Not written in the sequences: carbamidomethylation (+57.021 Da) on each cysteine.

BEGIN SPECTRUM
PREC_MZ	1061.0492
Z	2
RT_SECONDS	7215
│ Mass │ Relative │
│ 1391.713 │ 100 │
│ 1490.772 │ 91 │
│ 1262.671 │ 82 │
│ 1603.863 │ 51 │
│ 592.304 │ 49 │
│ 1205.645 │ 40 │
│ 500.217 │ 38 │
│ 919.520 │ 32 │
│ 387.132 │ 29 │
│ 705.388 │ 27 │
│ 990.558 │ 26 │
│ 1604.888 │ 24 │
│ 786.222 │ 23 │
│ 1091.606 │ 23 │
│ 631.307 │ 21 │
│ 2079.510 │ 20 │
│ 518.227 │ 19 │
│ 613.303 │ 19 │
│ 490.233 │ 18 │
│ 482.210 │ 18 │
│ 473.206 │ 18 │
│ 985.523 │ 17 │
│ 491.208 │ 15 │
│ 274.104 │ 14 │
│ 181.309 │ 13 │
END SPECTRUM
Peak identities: b3 at 274.104 | b4-18 at 387.132 | a5 at 490.233 | b5-18 at 500.217 | b5 at 518.227 | y6 at 592.304 | b6-18 at 613.303 | b6 at 631.307 | y7 at 705.388 | y9 at 919.520 | y10 at 990.558 | y11 at 1091.606 | y12 at 1205.645 | y13 at 1262.671 | y14 at 1391.713 | y15 at 1490.772 | y16 at 1603.863
Interpretation: EGSMLLVEGNTATLLGTTSAR [99%]
Modified residues: none
Chemical formula: C88H153N25O33S
Monoisotopic mass: 2120.0783 Da
Bond coverage: 11 of 20
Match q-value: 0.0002
Protein: dipeptidase E (si:dkey-69o16.5, A0A671V2G5)
Order not shown by the fragments: E1-S3, M4-L5, T13-L14, G16-R21

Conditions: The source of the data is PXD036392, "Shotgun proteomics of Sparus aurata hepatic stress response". The sample originates from Sparus aurata. Protein cleavage by trypsin. The peptides were measured on Q Exactive.